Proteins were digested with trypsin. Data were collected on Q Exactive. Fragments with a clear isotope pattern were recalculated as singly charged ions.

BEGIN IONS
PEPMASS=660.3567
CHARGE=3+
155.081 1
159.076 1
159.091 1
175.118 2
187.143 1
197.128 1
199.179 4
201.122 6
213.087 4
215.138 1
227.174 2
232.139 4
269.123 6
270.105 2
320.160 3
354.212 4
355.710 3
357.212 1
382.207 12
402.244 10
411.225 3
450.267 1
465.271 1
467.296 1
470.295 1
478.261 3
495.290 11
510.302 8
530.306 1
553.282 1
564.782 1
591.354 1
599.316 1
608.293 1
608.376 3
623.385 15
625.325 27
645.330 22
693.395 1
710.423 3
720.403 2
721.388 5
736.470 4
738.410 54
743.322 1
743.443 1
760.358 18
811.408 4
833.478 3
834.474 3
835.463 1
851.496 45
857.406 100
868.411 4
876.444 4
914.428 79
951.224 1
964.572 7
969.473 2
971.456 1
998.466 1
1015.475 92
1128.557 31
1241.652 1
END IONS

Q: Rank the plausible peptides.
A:
1. DLKPGNILITGPDS[Formyl]QGLGR, 0.90

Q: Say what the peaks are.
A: 857.406 is y8 | 1015.475 is y10 | 914.428 is y9 | 738.410 is b7 | 851.496 is b8 | 1128.557 is y11 | 625.325 is b6 | 645.330 is y6 | 760.358 is y7 | 382.207 is internal PGNI | 495.290 is internal PGNIL | 402.244 is y4 | 964.572 is b9 | 269.123 is internal PGN | 201.122 is a2 | 721.388 is b7-17 | 199.179 is internal IL-28 | 213.087 is internal PD | 232.139 is y2 | 834.474 is b8-17 | 608.376 is internal PGNILI | 833.478 is b8-18 | 227.174 is internal IL | 175.118 is y1 | 720.403 is b7-18 | 270.105 is internal GPD | 357.212 is b3 | 155.081 is internal PG | 215.138 is internal IT | 530.306 is y5 | 159.076 is internal TG | 187.143 is internal IT-28 | 197.128 is internal IT-18 | 564.782 is y11^2 | 1241.652 is y12 | 743.322 is y7-17

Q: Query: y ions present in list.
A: y1, y2, y4, y5, y6, y7, y8, y9, y10, y11 and y12.

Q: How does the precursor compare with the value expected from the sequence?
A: Calculation gives m/z 660.3567, hence an error of 0.0 ppm.

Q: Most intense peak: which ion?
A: m/z 857.406: y8, the last 8 residues (PDSQGLGR), charge 1+.